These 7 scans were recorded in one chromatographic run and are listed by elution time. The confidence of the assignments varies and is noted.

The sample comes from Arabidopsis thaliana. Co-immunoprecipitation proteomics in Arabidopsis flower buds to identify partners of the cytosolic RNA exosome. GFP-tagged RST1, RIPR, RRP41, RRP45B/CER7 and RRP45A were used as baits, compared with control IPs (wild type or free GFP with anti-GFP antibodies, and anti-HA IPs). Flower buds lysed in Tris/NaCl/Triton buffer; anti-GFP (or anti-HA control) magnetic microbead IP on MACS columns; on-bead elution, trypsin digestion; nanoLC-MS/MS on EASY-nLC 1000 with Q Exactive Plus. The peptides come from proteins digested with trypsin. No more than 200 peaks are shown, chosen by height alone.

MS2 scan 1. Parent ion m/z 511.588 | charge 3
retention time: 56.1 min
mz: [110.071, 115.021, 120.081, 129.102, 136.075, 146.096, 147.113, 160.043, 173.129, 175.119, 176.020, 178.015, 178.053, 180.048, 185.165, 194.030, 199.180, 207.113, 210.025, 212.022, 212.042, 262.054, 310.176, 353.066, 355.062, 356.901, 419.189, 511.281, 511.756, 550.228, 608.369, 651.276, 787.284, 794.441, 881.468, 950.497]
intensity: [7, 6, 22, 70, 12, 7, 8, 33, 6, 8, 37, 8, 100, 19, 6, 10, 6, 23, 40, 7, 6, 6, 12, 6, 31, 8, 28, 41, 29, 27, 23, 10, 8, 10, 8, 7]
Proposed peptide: RMMMTSGEAVKYK as its M+1 isotope
Certainty: 99%
Other possibilities: none found
Modified residues: none
Molecular formula: C64H110N18O19S3
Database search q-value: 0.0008
Ion assignments:
y(1)-H2O	129.102
Y immonium	136.075
y(1)	147.113
y(2)	310.176
b(3)	419.189
b(4)	550.228
y(5)	608.369
b(5)	651.276
y(7)	794.441
y(8)	881.468

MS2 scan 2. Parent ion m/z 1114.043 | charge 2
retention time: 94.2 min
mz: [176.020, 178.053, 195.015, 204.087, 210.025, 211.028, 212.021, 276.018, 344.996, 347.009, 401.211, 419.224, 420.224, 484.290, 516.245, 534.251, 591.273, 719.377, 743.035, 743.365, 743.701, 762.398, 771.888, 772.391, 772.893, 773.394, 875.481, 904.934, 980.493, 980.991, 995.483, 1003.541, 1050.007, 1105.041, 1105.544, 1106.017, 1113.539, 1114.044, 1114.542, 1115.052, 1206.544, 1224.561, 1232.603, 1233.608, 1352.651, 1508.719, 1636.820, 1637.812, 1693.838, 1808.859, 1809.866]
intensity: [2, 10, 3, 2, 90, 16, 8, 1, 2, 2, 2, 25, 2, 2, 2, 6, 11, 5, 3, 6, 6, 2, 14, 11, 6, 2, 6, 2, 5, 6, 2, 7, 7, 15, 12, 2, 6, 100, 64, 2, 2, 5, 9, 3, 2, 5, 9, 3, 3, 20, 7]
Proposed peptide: VIRDFMIQGGDFEKGN(deam)GTGGK
Certainty: 90%
Other possibilities: none found
Modified residues: deamidation on N16
Molecular formula: C96H151N27O32S
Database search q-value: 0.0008
From protein: Photosynthetic NDH subunit of lumenal location 5, chloroplastic (PNSL5, Q9ASS6)
Residues: 145-165
Taxon: Arabidopsis thaliana
Ion assignments:
y(5)-H2O	401.211
y(5)	419.224
y(5) iso1	420.224
b(4)	484.290
y(6)-H2O	516.245
y(6)	534.251
y(7)	591.273
y(8)	719.377
b(6)	762.398
b(7)	875.481
b(16)²⁺	904.934
y(10)	995.483
b(8)	1003.541
precursor-H2O²⁺	1105.041
precursor-H2O²⁺ iso1	1105.544
precursor²⁺	1114.044
precursor²⁺ iso1	1114.542
precursor²⁺ iso2	1115.052
y(13)-H2O	1206.544
y(13)	1224.561
b(11)	1232.603
b(11) iso1	1233.608
b(13)	1508.719
b(14)	1636.820
b(14) iso1	1637.812
b(15)	1693.838
b(16)	1808.859
b(16) iso1	1809.866

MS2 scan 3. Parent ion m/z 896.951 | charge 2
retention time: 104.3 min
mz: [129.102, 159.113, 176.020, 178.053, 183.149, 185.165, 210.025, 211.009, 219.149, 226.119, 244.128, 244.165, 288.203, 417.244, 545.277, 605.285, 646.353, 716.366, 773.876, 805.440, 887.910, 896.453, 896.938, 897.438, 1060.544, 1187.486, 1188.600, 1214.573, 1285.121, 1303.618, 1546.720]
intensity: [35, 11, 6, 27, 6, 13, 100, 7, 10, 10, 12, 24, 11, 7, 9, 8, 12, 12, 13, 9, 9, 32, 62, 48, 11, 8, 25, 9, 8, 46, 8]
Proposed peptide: VFDKDQN(-nh3)GFISAAELR
Certainty: 65%
Other possibilities: VFDKDQ(-nh3)NGFISAAELR 5%; something else 30%
Ion assignments, assuming the first:
a(2)	219.149
y(2)	288.203
y(3)	417.244
b(5)	605.285
y(6)	646.353
y(13)²⁺	716.366
y(14)²⁺	773.876
y(10)	1060.544
y(11)	1188.600
y(12)	1303.618
y(14)	1546.720

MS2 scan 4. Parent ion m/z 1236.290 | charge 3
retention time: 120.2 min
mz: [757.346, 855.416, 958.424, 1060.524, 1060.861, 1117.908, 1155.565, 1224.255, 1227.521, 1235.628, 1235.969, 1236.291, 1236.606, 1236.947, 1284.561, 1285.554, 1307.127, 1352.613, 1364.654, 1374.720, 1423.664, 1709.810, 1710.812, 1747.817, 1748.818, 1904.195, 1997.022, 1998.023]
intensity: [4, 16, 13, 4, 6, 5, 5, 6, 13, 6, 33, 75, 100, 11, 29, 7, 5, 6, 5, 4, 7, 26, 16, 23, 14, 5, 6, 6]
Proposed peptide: LLEGDPLKIDQSSLTGESLPVTKGPGDGVYSGSTC(cam)K as its M+1 isotope
Certainty: 60%
Other possibilities: something else 40%
Ion assignments:
y(15)²⁺	757.346
y(17)²⁺	855.416
y(9)	958.424
y(23)²⁺	1155.565
y(12)	1227.521
y(13)	1284.561
y(13) iso1	1285.554
b(27)²⁺	1374.720
y(17)	1709.810
y(17) iso1	1710.812
b(19)	1997.022
b(19) iso1	1998.023

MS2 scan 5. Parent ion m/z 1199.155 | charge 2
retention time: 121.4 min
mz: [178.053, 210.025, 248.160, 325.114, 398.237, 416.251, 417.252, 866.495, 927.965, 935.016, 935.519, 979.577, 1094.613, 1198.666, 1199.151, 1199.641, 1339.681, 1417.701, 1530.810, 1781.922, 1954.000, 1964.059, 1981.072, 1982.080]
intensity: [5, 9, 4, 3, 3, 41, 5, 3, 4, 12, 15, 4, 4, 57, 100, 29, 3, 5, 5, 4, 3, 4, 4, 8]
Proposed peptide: LLEGDPLKIDQSALTGESLPATK as its M+1 isotope
Certainty: 90%
Other possibilities: none found
Modified residues: none
Molecular formula: C105H178N26O37
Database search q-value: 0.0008
Ion assignments:
y(2)	248.160
y(4)-H2O	398.237
y(4)	416.251
y(4) iso1	417.252
b(8)	866.495
y(18)²⁺	935.016
y(18)²⁺ iso1	935.519
b(9)	979.577
b(10)	1094.613
y(14)	1417.701
y(15)	1530.810
b(19)-NH3	1964.059
b(19)	1981.072
b(19) iso1	1982.080

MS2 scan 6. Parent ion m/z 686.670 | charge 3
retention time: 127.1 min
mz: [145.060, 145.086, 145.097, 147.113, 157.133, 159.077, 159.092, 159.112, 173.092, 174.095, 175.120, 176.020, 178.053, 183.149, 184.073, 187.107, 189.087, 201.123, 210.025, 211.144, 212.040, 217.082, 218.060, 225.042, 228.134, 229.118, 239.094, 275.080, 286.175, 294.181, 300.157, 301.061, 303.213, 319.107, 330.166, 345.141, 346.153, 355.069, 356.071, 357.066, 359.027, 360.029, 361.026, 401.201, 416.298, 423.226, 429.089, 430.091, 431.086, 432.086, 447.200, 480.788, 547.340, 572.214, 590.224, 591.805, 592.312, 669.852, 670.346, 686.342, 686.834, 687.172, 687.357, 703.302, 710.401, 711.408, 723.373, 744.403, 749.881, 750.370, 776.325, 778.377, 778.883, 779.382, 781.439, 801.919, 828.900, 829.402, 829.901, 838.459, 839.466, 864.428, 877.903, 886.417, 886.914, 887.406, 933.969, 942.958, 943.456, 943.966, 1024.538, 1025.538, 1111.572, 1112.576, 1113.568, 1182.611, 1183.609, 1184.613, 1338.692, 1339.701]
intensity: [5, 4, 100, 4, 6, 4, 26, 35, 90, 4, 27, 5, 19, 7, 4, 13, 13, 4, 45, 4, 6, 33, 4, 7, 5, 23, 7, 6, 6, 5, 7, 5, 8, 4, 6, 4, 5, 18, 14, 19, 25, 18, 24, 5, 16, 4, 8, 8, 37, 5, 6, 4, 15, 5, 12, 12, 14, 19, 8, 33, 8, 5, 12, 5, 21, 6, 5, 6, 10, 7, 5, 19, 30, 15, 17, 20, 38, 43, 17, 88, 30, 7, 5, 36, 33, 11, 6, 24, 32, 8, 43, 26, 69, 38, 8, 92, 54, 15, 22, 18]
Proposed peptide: TALDTGC(cam)GVASWGAYMLKR as its M+1 isotope
Certainty: 99%
Other possibilities: none found
Modified residues: carbamidomethylation on C7
Molecular formula: C89H141N25O27S2
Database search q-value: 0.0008
From protein: Probable methyltransferase PMT14 (At4g18030, Q94EJ6)
Residues: 209-227
Taxon: Arabidopsis thaliana
Ion assignments:
a(2)	145.097
int(TG)	159.077
W immonium	159.092
b(2)	173.092
b(2) iso1	174.095
y(1)	175.120
int(DT-CO)	189.087
int(LD-CO)	201.123
int(DT)	217.082
int(GC(cam))	218.060
int(GVA)	228.134
int(LD)	229.118
int(GC(cam)G)	275.080
b(3)	286.175
int(ALD)	300.157
y(2)	303.213
int(TGC(cam))	319.107
int(LDT)	330.166
b(4)	401.201
y(3)	416.298
y(4)	547.340
y(10)²⁺	591.805
y(10)²⁺ iso1	592.312
y(12)²⁺	669.852
y(5)	710.401
y(5) iso1	711.408
b(8)	776.325
y(14)²⁺	778.377
y(14)²⁺ iso1	778.883
y(14)²⁺ iso2	779.382
y(6)	781.439
y(15)²⁺	828.900
y(15)²⁺ iso1	829.402
y(15)²⁺ iso2	829.901
y(7)	838.459
y(7) iso1	839.466
y(16)-NH3²⁺	877.903
y(16)²⁺	886.417
y(16)²⁺ iso1	886.914
y(17)²⁺	942.958
y(17)²⁺ iso1	943.456
y(17)²⁺ iso2	943.966
y(8)	1024.538
y(8) iso1	1025.538
y(9)	1111.572
y(9) iso1	1112.576
y(10)	1182.611
y(10) iso1	1183.609
y(10) iso2	1184.613
y(12)	1338.692
y(12) iso1	1339.701

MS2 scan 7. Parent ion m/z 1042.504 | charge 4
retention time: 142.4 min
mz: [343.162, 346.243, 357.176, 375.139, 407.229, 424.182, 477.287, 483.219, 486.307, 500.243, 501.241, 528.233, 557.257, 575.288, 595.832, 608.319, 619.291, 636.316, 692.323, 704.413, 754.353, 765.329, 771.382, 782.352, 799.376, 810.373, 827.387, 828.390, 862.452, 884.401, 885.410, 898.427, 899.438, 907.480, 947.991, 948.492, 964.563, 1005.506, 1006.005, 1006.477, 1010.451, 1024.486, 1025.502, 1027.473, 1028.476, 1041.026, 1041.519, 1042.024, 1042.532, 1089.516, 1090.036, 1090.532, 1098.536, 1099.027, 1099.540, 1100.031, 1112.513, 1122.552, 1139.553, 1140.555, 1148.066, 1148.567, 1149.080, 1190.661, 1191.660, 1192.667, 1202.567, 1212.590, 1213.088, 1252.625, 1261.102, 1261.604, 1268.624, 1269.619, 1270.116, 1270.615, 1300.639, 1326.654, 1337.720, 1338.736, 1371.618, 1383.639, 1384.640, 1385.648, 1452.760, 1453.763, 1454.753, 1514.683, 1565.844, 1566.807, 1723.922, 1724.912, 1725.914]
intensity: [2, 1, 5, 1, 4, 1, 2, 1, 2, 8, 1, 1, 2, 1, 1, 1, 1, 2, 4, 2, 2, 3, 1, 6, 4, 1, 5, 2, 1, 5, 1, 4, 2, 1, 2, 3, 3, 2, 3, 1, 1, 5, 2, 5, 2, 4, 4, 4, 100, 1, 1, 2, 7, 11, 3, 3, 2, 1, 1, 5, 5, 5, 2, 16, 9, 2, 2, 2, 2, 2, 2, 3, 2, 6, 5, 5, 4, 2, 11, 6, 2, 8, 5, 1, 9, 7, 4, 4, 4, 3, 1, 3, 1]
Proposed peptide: SLGQNPTEAELQDMINEVDADGNGTIDFPEFLNLMAKK as its M+2 isotope
Certainty: 98%
Other possibilities: none found
Modified residues: none
Molecular formula: C179H282N46O64S2
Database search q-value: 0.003
Ion assignments:
int(NEV)	343.162
y(3)	346.243
int(LQD)	357.176
y(4)	477.287
b(5)-NH3	483.219
b(5)	500.243
int(PTEAE)	528.233
y(10)²⁺	595.832
y(6)	704.413
b(8)-NH3	810.373
b(8)	827.387
b(8) iso1	828.390
y(15)²⁺	862.452
b(9)	898.427
b(9) iso1	899.438
y(17)²⁺	947.991
y(17)²⁺ iso1	948.492
y(8)	964.563
y(18)²⁺	1005.506
y(18)²⁺ iso1	1006.005
b(10)-NH3	1010.451
b(10)	1027.473
b(10) iso1	1028.476
y(20)-H2O²⁺	1089.516
y(20)-NH3²⁺	1090.036
y(20)-NH3²⁺ iso1	1090.532
y(20)²⁺	1098.536
b(11)-H2O	1122.552
y(21)-NH3²⁺	1139.553
b(11)	1140.555
y(21)²⁺	1148.066
y(21)²⁺ iso1	1148.567
y(10)	1190.661
y(10) iso1	1191.660
y(10) iso2	1192.667
y(22)²⁺	1212.590
y(22)²⁺ iso1	1213.088
y(23)-NH3²⁺	1261.102
y(23)-NH3²⁺ iso1	1261.604
b(12)	1268.624
y(23)²⁺	1269.619
y(23)²⁺ iso1	1270.116
y(23)²⁺ iso2	1270.615
y(11)	1337.720
b(13)	1383.639
b(13) iso1	1384.640
b(13) iso2	1385.648
y(12)	1452.760
y(12) iso1	1453.763
b(14)	1514.683
y(13)	1565.844
y(15)	1723.922
y(15) iso1	1724.912
y(15) iso2	1725.914